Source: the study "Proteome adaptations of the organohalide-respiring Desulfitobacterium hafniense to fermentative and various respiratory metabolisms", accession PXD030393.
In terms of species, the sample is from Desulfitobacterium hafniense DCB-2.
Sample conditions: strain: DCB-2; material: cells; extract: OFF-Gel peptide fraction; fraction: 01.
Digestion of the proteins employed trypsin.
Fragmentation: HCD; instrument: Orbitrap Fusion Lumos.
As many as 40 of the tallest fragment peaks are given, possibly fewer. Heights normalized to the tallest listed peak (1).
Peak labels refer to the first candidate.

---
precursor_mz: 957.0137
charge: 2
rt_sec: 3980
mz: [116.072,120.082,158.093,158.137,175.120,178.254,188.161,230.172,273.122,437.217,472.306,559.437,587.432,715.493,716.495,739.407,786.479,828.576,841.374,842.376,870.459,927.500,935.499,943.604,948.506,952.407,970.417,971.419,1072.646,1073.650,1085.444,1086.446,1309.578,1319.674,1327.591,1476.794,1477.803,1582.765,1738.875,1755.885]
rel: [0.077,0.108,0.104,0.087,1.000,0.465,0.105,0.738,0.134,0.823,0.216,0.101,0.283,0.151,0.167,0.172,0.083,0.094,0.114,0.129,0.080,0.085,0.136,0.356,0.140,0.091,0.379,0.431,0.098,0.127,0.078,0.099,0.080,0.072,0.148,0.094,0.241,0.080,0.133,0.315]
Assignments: 175.120 -> y(1)+ +R, 437.217 -> y(3)+ +FD, 841.374 -> y(7)+, 970.417 -> y(8)+ +E, 1085.444 -> y(9)+ +D, 587.432 -> b(1)+ +(tmt)-K(tmt), 715.493 -> b(2)+ +Q, 828.576 -> b(3)+ +I, 943.604 -> b(4)+ +D, 1072.646 -> b(5)+ +E, 1476.794 -> b(9)+, 158.093 -> y(1)-NH3+, 273.122 -> y(2)-NH3+, 952.407 -> y(8)-H2O+, 559.437 -> a(1)+, 948.506 -> parent-NH3++, 120.082 -> immonium F, 230.172 -> tag ion, 971.419 -> y(8)+ iso1, 1073.650 -> b(5)+ iso1, 1086.446 -> y(9)+ iso1
Best candidate: (tmt)-K(tmt)QIDETTSDFDR, probability 0.99
Mods: a TMT 6/10/11-plex tag on the N-terminus and a TMT 6/10/11-plex tag on K1 | Formula: C76[13C]8H135N19[15N]2O29 | Monoisotopic mass: 1911.9944 Da | Cleavages seen: 7 of 11 | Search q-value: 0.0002 | Species: Desulfitobacterium hafniense | Neutral mass: 1912.013 Da | Residues the ladder does not order: T6-D9, F10-D11